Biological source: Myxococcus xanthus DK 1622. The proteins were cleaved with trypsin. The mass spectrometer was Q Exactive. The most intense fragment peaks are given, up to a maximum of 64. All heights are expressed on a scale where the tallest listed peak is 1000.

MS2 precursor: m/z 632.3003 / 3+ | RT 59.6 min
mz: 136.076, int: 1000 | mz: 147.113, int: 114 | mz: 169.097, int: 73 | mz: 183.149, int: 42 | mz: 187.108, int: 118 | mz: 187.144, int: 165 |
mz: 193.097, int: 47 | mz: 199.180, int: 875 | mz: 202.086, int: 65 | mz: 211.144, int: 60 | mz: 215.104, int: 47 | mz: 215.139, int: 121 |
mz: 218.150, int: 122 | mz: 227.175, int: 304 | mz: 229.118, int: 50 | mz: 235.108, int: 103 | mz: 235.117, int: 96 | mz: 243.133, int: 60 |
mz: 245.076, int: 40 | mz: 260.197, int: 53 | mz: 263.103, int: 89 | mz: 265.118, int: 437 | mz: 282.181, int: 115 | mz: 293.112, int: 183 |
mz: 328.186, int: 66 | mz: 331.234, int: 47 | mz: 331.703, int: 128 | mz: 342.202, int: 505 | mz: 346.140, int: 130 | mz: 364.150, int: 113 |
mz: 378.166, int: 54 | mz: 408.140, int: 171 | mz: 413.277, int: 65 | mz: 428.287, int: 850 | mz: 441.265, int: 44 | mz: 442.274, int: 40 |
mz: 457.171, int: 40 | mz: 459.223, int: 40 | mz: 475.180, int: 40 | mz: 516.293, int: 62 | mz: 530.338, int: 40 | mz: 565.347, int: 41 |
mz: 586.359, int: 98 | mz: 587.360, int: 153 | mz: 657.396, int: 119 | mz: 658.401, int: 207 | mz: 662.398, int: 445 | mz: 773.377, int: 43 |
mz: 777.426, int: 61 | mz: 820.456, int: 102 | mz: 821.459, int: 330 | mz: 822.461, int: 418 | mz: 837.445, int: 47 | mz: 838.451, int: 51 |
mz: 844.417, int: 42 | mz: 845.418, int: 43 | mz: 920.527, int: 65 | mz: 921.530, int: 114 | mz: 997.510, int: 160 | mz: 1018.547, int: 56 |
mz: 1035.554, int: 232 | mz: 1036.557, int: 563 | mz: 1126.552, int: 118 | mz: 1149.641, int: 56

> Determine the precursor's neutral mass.
1893.879 Da; that is (m/z − 1.00728) times 3.

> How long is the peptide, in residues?
Residues: 16.

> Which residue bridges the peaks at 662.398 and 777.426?
The step is 115.028; aspartate (D) has residue mass 115.027 and matches it.

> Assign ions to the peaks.
136.076 imm(Y) | 147.113 y1 | 260.197 y2 | 265.118 a2 | 282.181 internal-PAI | 293.112 b2 | 331.234 y3 | 331.703 y6(2+) | 346.140 internal-DFT-H2O | 364.150 internal-DFT | 408.140 b3 | 428.287 y4 | 516.293 internal-PHPAI | 565.347 y5 | 662.398 y6 | 777.426 y7 | 997.510 y9 | 1126.552 y10

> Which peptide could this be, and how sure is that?
YEDFTLEGYDPHPAIK, confident, 99%

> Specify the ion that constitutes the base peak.
The peak at m/z 136.076 is the ion imm(Y), which here means the immonium ion of tyrosine.

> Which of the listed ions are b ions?
b2 and b3.

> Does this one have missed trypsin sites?
The peptide contains none.

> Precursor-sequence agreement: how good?
The calculated m/z is 632.3001, so the error is +0.3 ppm.